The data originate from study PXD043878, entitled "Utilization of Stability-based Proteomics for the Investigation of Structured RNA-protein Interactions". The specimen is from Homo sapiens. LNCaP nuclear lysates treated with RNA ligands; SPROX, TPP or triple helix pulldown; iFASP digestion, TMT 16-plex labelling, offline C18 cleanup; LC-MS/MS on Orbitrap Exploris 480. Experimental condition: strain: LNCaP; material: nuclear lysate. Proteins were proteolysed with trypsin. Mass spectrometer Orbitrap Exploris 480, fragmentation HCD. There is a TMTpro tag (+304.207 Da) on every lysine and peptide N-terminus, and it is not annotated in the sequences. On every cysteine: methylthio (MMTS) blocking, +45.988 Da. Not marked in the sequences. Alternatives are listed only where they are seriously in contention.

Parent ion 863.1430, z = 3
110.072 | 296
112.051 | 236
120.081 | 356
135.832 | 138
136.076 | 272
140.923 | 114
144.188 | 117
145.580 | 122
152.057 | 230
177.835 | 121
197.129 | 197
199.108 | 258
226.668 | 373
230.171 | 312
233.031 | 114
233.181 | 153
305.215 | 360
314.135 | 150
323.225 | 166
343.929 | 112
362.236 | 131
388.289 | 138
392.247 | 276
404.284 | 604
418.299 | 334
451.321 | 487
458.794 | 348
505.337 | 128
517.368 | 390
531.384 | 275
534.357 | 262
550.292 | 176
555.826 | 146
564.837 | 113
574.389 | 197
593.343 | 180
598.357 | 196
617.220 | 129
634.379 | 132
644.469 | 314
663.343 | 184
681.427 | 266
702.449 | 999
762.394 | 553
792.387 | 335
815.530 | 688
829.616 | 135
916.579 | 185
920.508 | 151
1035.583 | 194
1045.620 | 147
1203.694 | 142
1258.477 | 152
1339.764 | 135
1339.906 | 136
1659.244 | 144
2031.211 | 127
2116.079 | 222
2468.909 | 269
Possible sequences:
1) VLGQLTETGVVSPEQFM(+15.99)K [0.99]
Modified residues: oxidation on M17 | Calculated mass: 2586.4224 Da | Precursor error: -5.9 ppm | Matched intensity: 41% | Organism: Homo sapiens
Annotation:
b4: 702.449
b5: 815.530
b1: 404.284
y1: 451.321
b2: 517.368
cleaved tag: 305.215
F immonium: 120.081
y3-CH4SO: 681.427
y2-CH4SO: 534.357
b3: 574.389
y2: 598.357
y6-CH4SO: 1035.583
b6: 916.579
y6 2+: 550.292
SPE internal: 314.135
b7: 1045.620
b9: 1203.694